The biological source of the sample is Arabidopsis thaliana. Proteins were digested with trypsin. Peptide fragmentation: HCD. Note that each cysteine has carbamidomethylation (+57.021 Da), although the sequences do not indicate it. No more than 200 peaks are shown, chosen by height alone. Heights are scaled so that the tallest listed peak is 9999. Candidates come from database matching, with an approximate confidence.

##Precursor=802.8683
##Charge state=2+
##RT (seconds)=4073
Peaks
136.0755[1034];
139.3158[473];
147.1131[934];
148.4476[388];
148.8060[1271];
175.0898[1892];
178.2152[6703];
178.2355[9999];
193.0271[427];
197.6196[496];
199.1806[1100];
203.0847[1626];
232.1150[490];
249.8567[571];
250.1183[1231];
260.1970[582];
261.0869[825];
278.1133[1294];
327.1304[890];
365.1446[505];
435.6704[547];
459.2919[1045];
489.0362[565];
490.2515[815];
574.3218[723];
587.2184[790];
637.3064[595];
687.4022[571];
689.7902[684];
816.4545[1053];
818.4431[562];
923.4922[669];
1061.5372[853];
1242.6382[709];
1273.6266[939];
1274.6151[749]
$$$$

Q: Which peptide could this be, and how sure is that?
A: MAEPDNMEIDAQIK
Match confidence: confident, 99%

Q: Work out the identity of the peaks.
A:
147.1131: y_1
260.1970: y_2
459.2919: y_4
574.3218: y_5
687.4022: y_6
816.4545: y_7
1061.5372: y_9
1273.6266: y_11
637.3064: y_11^2
203.0847: b_2
175.0898: a_2
327.1304: int. PDN

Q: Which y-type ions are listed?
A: y1, y2, y4, y5, y6, y7, y9 and y11.

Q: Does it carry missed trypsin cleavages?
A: It has none.